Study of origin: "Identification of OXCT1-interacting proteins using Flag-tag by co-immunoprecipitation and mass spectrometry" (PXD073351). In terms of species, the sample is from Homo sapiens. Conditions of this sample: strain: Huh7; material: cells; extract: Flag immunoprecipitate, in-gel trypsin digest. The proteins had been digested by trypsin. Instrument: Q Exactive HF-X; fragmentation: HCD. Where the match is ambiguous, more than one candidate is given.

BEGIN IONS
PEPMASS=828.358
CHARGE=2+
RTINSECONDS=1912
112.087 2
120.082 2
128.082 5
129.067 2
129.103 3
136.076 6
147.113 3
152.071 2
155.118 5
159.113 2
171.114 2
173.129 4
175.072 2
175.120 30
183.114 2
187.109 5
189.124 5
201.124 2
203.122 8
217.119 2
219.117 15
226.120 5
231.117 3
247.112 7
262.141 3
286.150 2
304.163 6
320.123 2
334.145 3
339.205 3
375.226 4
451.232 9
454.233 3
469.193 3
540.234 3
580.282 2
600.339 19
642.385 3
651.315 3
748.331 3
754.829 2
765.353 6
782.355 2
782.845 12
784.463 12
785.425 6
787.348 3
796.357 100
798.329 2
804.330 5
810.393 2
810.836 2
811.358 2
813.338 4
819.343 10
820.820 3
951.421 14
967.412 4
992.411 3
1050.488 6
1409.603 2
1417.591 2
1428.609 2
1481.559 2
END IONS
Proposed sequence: not identified
Observed mass: 1654.701 Da